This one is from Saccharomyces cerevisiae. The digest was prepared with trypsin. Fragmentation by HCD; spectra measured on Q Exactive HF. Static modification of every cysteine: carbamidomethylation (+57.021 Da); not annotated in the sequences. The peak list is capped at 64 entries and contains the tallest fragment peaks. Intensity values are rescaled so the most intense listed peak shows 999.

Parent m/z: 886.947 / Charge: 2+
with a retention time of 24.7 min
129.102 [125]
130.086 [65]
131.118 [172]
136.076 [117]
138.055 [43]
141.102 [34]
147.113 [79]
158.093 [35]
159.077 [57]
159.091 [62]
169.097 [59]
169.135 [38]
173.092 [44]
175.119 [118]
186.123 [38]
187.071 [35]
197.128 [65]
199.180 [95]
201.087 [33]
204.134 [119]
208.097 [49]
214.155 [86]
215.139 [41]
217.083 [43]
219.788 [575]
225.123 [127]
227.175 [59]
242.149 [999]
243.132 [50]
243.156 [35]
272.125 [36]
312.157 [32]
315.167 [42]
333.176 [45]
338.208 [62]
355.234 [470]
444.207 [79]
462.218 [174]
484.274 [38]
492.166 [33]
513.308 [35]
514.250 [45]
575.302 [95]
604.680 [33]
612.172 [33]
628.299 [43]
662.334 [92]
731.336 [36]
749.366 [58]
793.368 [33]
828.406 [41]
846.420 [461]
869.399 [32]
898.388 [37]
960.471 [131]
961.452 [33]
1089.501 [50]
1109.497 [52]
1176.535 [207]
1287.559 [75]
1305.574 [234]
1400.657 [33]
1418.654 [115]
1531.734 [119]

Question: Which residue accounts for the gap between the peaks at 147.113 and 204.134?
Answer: The gap amounts to 57.021; the matching residue is glycine (G) at residue mass 57.021.

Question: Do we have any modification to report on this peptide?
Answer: No, there is none to report.

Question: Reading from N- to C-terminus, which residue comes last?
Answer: K, lysine.

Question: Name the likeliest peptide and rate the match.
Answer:
1. IQLIESENPSSIEEGK [secure]

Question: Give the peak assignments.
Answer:
129.102	y1-H2O
130.086	y1-NH3
147.113	y1
159.077	internal-EG-CO
186.123	y2-H2O
187.071	internal-EG
199.180	internal-LI-CO
204.134	y2
214.155	a2
215.139	internal-IE-CO
217.083	internal-ES
225.123	b2-NH3
227.175	internal-LI
242.149	b2
243.132	internal-IE
272.125	internal-PSS
315.167	y3-H2O
333.176	y3
338.208	b3-NH3
355.234	b3
444.207	y4-H2O
462.218	y4
484.274	internal-QLIE
514.250	internal-PSSIE
575.302	y5
662.334	y6
749.366	y7
828.406	y8-H2O
846.420	y8
1089.501	y10
1176.535	y11
1287.559	y12-H2O
1305.574	y12
1400.657	y13-H2O
1418.654	y13
1531.734	y14

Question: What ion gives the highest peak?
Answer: The ion at m/z 242.149 is b2, corresponding to the first 2 residues (IQ), charge 1+.

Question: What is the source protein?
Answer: High affinity cysteine transporter (YCT1, Q12235), residues 491 to 506.